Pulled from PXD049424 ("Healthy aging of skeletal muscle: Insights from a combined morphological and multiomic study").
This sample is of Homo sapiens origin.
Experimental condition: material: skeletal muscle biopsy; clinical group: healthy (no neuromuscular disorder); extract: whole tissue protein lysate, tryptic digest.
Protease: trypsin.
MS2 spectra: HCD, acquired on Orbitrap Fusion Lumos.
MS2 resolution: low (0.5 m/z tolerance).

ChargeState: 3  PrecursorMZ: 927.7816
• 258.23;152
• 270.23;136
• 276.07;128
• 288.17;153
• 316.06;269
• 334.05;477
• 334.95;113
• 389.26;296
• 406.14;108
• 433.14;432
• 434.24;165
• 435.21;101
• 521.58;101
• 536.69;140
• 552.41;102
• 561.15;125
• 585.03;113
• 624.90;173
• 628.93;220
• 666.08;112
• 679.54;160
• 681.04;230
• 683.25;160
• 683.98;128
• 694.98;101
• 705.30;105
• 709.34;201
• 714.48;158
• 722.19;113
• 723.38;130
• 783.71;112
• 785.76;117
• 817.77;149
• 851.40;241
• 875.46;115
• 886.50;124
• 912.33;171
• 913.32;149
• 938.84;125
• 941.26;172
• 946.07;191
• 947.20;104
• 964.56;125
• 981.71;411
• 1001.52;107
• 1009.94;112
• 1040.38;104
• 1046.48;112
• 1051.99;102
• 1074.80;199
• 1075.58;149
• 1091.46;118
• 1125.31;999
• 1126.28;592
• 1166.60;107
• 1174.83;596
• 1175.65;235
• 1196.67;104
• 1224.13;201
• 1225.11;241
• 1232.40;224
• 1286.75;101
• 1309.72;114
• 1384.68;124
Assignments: 276.07 -> y2, 316.06 -> b3-H2O, 334.05 -> b3, 389.26 -> y3, 433.14 -> b4, 434.24 -> b4 isotope, 679.54 -> b12++, 705.30 -> y6-NH3, 722.19 -> y6, 783.71 -> y21+++, 851.40 -> y7, 946.07 -> y17++, 964.56 -> y8, 981.71 -> y18++, 1046.48 -> b9, 1074.80 -> y19++, 1125.31 -> y20++, 1174.83 -> y21++, 1196.67 -> b22++, 1224.13 -> y22++
Match: DSMVVTWARPVDDGGTEIEGYILEK selected as M+1 (85%)
PTMs: none; Bond coverage: 13 of 24; Precursor neutral mass: 2780.323 Da (M+1 peak)